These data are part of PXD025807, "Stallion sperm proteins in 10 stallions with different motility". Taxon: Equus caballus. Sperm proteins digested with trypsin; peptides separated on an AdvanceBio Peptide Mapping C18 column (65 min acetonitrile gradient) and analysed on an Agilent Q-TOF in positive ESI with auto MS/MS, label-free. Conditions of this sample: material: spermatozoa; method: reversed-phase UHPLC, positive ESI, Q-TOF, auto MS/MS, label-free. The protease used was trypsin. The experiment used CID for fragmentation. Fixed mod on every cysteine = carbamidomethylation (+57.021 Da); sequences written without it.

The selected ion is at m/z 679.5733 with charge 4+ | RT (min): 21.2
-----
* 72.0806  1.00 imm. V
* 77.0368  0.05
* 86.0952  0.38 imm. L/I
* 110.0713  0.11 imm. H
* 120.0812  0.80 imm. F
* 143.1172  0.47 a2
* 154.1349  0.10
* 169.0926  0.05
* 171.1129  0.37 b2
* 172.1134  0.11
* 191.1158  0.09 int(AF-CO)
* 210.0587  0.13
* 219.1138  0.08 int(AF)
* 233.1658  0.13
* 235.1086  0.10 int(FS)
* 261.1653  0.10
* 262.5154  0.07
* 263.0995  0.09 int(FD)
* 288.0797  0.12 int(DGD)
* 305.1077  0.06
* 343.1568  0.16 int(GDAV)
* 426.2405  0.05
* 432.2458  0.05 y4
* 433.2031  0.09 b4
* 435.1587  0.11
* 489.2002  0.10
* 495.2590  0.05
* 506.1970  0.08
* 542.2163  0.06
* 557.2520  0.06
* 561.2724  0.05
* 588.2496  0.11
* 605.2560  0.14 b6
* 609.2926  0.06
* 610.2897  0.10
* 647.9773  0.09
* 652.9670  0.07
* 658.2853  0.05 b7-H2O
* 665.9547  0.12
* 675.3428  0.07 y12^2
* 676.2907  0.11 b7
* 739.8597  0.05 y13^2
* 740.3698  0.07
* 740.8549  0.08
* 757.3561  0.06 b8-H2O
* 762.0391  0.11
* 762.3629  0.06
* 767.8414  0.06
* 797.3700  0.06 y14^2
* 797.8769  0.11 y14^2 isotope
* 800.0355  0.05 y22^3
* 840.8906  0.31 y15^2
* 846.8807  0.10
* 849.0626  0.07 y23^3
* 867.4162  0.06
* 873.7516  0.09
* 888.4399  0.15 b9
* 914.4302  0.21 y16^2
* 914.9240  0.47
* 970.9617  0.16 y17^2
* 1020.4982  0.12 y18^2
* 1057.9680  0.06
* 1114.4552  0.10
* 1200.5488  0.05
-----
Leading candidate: VAFDGDAVLFSDESDHIAKEHGLDK (prob. 99%)
Error: -6.7 ppm
Source protein: 5'-nucleotidase, cytosolic IB (NT5C1B, F7AJ59)
Location: 459-483
Protein's organism: Equus caballus
Residues the ladder does not order: V1-A2, G5-D6, S14-H21, G22-K25